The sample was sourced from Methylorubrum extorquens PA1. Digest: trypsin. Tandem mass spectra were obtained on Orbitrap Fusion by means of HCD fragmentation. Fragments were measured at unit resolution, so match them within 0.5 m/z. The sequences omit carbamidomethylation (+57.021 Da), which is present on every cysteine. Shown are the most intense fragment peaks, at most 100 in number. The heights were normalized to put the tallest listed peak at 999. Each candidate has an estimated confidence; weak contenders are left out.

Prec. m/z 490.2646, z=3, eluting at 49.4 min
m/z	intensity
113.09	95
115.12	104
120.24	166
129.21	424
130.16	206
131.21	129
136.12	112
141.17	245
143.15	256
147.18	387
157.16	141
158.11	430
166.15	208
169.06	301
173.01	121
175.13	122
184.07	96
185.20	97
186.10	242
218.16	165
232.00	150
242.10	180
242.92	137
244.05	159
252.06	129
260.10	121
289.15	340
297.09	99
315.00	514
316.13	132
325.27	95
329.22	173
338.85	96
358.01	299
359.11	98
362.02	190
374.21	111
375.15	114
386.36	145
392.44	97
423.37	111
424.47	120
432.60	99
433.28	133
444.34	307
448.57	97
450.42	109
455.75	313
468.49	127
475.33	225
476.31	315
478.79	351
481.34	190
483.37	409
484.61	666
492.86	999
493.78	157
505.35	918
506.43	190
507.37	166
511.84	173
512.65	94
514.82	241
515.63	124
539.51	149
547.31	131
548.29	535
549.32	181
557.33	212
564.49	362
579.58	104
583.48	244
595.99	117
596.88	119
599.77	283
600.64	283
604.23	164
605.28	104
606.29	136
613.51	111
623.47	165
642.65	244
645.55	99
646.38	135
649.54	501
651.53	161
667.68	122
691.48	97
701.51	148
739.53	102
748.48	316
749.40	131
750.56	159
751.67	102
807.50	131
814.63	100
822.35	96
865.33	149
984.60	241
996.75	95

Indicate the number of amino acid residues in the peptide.
A total of 13 residues.

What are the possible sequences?
NAGIEPHVVEYLK
Match probability: 0.99

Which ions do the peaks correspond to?
147.18 [y1 +K]; 260.10 [y2 +L]; 423.37 [y3 +Y]; 651.53 [y5 +VE]; 750.56 [y6 +V]; 444.34 [y7²⁺ +H]; 984.60 [y8 +P]; 492.86 [y8²⁺]; 557.33 [y9²⁺ +E]; 642.65 [y11²⁺ +GI]; 186.10 [b2 +NA]; 129.21 [y1-H2O]; 169.06 [b2-NH3]; 158.11 [a2]; 484.61 [precursor-H2O³⁺]; 136.12 [immonium Y]

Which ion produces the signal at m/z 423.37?
m/z 423.37 represents y3, namely the last 3 residues (YLK), charge 1+.